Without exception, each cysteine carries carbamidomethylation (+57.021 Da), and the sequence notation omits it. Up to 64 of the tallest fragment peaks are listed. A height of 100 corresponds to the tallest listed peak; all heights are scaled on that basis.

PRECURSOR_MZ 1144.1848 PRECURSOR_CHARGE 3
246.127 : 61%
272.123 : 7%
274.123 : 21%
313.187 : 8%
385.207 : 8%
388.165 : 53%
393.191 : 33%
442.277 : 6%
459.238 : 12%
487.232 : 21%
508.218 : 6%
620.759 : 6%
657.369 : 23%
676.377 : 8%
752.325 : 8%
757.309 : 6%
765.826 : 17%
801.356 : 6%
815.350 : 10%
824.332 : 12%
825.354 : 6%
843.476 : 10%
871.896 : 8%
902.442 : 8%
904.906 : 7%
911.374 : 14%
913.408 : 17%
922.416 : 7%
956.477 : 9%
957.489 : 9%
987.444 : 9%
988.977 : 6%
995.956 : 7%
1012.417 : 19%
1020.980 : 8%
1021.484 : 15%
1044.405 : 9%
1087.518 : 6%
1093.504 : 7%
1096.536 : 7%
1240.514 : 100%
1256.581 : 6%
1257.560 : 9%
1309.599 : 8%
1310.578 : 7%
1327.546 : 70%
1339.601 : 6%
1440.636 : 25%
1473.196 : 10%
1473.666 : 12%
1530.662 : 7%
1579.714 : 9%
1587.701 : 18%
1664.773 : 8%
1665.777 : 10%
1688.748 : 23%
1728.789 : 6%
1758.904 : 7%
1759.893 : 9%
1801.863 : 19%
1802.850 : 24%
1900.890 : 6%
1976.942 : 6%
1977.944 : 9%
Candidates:
  CINVYCQFNHGHVLTFLSPMTSGCVDMSR | almost certain
PTMs: only the fixed ones; Precursor mass error: +4.1 ppm; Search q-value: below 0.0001; From protein: Sushi domain-containing protein (DPMN_100300, A0A9D4LH93); Order taken from the database: C1-I2, Y5-H12, P19-M20, G23-V25, M27-R29
Peak assignments: a2 at 246.127; b2 at 274.123; b3 at 388.165; y3 at 393.191; a4 at 459.238; b4 at 487.232; y4 at 508.218; y11 2+ at 620.759; b12-NH3 2+ at 757.309; b12 2+ at 765.826; b13 2+ at 815.350; y7 at 824.332; b14 2+ at 871.896; y8 at 911.374; b15-H2O 2+ at 913.408; b15 2+ at 922.416; b16-NH3 2+ at 987.444; b16 2+ at 995.956; y9 at 1012.417; b18-NH3 2+ at 1087.518; y11 at 1240.514; y12 at 1327.546; y13 at 1440.636; b12 at 1530.662; y14 at 1587.701; y15 at 1688.748; y17 at 1900.890

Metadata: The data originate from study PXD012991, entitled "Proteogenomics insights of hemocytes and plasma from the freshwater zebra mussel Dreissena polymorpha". Sample organism: Dreissena polymorpha. Proteolysis: trypsin. Tandem mass spectra were obtained on Q Exactive.